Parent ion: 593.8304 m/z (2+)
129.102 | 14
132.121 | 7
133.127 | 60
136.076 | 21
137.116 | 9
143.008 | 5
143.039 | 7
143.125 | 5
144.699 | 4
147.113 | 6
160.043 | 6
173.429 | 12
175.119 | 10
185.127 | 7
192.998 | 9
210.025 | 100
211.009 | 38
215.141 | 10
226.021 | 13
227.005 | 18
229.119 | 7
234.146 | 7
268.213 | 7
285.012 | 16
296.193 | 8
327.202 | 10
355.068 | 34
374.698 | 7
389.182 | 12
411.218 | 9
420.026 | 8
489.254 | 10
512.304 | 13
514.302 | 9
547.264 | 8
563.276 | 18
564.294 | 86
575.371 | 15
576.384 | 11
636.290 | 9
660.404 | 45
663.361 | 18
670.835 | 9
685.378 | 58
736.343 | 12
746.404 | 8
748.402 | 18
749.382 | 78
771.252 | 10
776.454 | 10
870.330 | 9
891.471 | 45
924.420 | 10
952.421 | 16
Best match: YK(+4)DLVPDNSK(+4) (very high)
PTMs: a SILAC label on K2 and a SILAC label on K10
Formula: C52H75[2H]8N13O18
Calculated monoisotopic mass: 1185.6481 Da
Error: -1.6 ppm
Matched intensity: 28%
Bonds covered: 5 of 9
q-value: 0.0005
From protein: RNA transcription, translation and transport factor protein (RTRAF, Q9Y224)
Neutral mass: 1185.646 Da
Residues whose order the peaks leave open: P6-K10
Fragment assignments: 564.294 y5, 663.361 y6, 776.454 y7, 891.471 y8, 512.304 y9++, 296.193 b2, 411.218 b3, 133.127 y1-H2O, 547.264 y5-NH3, 136.076 immonium Y

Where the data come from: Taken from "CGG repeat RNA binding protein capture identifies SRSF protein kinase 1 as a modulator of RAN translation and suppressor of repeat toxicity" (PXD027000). This sample is of Homo sapiens origin. Triplex SILAC HEK293T, PP7-tagged RNA baits captured with PCP-3xFLAG on M2 FLAG beads; on-bead DTT reduction and trypsin digestion; 50 cm PepMap C18 nano-LC, 180 min gradient; Orbitrap Fusion. Proteins were proteolysed with trypsin. MS2 spectra: HCD, acquired on Orbitrap Fusion.